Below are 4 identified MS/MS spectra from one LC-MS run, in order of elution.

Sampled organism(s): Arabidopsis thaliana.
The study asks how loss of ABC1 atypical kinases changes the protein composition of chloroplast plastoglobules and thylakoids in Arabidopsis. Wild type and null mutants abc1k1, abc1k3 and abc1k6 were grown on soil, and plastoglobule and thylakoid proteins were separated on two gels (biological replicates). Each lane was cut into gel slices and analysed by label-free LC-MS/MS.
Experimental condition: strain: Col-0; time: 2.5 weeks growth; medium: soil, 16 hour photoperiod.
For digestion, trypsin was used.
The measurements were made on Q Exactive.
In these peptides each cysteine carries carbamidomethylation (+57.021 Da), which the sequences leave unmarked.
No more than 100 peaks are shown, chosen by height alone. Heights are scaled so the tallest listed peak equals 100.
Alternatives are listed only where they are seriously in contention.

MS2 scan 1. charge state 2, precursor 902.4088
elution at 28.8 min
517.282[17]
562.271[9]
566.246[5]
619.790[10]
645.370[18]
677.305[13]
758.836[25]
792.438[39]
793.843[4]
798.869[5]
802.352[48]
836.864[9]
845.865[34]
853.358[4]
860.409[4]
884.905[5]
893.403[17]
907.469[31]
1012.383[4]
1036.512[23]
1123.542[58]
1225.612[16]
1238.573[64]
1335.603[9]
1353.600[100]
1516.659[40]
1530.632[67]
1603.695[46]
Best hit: LSSYDDSEDFKQDVR
Match probability: 0.99
Precursor error: +4.0 ppm
Matched intensity: 95%
Peak assignments:
m/z 1353.600: y11
m/z 1530.632: b13
m/z 1238.573: y10
m/z 1123.542: y9
m/z 802.352: y13^2
m/z 1603.695: y13
m/z 1516.659: y12
m/z 792.438: y6
m/z 845.865: y14^2
m/z 907.469: y7
m/z 758.836: y12^2
m/z 1036.512: y8
m/z 645.370: y5
m/z 517.282: y4
m/z 893.403: precursor-H2O^2
m/z 677.305: y11^2
m/z 619.790: y10^2
m/z 1335.603: y11-H2O
m/z 836.864: y14-H2O^2
m/z 562.271: y9^2
m/z 566.246: b5
m/z 1012.383: b9
m/z 793.843: y13-NH3^2

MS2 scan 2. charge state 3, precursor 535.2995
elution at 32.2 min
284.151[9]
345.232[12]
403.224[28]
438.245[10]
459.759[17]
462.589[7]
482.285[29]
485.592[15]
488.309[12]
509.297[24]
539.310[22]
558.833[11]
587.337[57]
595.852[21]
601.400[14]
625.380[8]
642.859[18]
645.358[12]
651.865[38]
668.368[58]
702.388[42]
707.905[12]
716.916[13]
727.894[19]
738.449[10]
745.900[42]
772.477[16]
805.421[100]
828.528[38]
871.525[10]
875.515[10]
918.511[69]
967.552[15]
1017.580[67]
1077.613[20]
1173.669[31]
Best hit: LSTEGVVIHWHGIR
Match probability: 0.99
Precursor error: +8.5 ppm
Matched intensity: 69%
Peak assignments:
m/z 805.421: y6
m/z 918.511: y7
m/z 1017.580: y8
m/z 668.368: y5
m/z 587.337: y10^2
m/z 745.900: y13^2
m/z 702.388: y12^2
m/z 651.865: y11^2
m/z 1173.669: y10
m/z 482.285: y4
m/z 403.224: y6^2
m/z 509.297: y8^2
m/z 642.859: y11-H2O^2
m/z 459.759: y7^2
m/z 345.232: y3
m/z 558.833: y9^2

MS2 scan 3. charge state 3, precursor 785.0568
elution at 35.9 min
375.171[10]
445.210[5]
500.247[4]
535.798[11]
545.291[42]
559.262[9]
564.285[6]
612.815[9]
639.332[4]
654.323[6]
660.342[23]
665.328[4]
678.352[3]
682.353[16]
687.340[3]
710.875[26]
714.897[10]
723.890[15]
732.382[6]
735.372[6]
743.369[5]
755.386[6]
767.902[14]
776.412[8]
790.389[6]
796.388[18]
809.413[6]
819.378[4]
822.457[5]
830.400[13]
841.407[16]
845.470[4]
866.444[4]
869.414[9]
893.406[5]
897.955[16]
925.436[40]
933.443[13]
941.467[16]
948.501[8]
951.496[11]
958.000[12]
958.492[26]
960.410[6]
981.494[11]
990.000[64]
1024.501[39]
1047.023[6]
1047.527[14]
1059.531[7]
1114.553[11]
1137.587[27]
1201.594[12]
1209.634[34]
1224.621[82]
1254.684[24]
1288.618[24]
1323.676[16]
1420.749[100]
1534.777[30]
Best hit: LM[Oxidation]NPSLM[Oxidation]NPVSLVENHPLCR
Match probability: 0.99
Precursor error: +4.1 ppm
Matched intensity: 67%
Peak assignments:
m/z 1420.749: y12
m/z 1224.621: y10
m/z 990.000: y17^2
m/z 545.291: y4
m/z 925.436: y7
m/z 1024.501: y8
m/z 1534.777: y13
m/z 1137.587: y9
m/z 710.875: y12^2
m/z 796.388: y6
m/z 897.955: y15^2
m/z 682.353: y5
m/z 841.407: y14^2
m/z 941.467: y16^2
m/z 1323.676: y11
m/z 767.902: y13^2
m/z 1047.527: y18^2 M+1
m/z 958.000: y17-CH4SO^2
m/z 981.494: y17-NH3^2
m/z 375.171: b3
m/z 559.262: b5
m/z 612.815: y10^2
m/z 654.323: b6-H2O
m/z 1047.023: y18^2
m/z 809.413: y14-CH4SO^2
m/z 445.210: internal PSLM[Oxidation]
m/z 665.328: y5-NH3
m/z 819.378: b7

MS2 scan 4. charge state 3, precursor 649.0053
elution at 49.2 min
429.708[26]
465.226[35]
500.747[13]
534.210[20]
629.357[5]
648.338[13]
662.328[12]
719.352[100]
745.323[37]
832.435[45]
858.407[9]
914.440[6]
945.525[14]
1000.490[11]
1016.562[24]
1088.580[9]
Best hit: M[Oxidation]SDIAPNLAALIGEMVGAR
Match probability: 0.90
Precursor error: +6.8 ppm
Matched intensity: 67%
Peak assignments:
m/z 719.352: y7
m/z 832.435: y8
m/z 745.323: b7
m/z 1016.562: y10
m/z 945.525: y9
m/z 662.328: y6
m/z 1000.490: b10
m/z 858.407: b8